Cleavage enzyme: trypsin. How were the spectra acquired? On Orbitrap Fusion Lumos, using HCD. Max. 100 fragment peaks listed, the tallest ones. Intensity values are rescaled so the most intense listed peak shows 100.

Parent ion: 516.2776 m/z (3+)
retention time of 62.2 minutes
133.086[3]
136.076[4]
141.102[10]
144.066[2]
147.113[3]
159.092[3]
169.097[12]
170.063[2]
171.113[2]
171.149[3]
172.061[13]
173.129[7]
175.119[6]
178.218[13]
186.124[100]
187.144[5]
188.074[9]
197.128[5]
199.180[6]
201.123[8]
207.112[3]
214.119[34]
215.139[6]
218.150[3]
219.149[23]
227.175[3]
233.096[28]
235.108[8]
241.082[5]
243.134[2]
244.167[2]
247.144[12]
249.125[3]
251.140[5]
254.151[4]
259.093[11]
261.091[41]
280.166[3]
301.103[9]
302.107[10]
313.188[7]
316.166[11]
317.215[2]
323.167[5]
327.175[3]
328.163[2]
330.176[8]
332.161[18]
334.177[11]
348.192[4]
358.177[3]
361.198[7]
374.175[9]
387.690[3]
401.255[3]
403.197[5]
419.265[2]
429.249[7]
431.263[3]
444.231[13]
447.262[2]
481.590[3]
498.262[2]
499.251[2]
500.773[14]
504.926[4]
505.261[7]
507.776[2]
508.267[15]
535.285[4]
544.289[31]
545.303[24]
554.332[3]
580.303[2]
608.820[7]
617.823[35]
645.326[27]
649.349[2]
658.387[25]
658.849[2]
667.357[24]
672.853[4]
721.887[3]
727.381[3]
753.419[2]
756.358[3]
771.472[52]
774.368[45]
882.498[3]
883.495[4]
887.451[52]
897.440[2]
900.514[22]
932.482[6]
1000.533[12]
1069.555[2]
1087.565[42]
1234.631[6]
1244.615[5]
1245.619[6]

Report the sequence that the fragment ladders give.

Charge 3+ and m/z 516.2776 put the neutral mass of the precursor at 1545.811 Da.

y series | from C-terminus | start H2O + H+ (19.018):
y1 175.119: +156.101 = R
y2 361.198: +186.079 = W
y3 508.267: +147.069 = F
y4 645.326: +137.059 = H
y5 774.368: +129.042 = E
y6 887.451: +113.083 = L/I
y7 1000.533: +113.082 = L/I
y8 1087.565: +87.032 = S
y9 1234.631: +147.066 = F
Delta (MH+ - last y): 312.19 = possibly R + R

The b series is read from the N-terminus and starts from a proton (1.007):
b2 214.119: +213.112 = a gap that could be G + R, or N + V
b3 313.188: +99.069 = V

Putting the steps together: <gap 213.112>VFSLLEHFWR. This is not a full sequence. L = Leu or Ile.

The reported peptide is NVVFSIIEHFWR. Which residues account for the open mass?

213.112 = NV (calculated 213.111)
Peptide mass: 1545.809 Da (calculated).

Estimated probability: 0.99
Interpreted peaks: imm. W = 159.092, int. SI-CO = 173.129, y1 = 175.119, a2 = 186.124, int. II-CO = 199.180, int. SI = 201.123, int. FS-CO = 207.112, b2 = 214.119, int. IE-CO = 215.139, int. VF-CO = 219.149, int. II = 227.175, int. FS = 235.108, int. IE = 243.134, int. VF = 247.144, b3 = 313.188, int. VFS-H2O = 316.166, y4 2+ = 323.167, int. VFS = 334.177, int. FSI = 348.192, y2 = 361.198, y5 2+ = 387.690, y6 2+ = 444.231, int. VFSI = 447.262, y7 2+ = 500.773, y3 = 508.267, y8-H2O 2+ = 535.285, y8 2+ = 544.289, y9-H2O 2+ = 608.820, y9 2+ = 617.823, y4 = 645.326, y10-NH3 2+ = 658.849, y10 2+ = 667.357, y5-H2O = 756.358, y5 = 774.368, y6 = 887.451, y7 = 1000.533, y8-H2O = 1069.555, y8 = 1087.565, y9 = 1234.631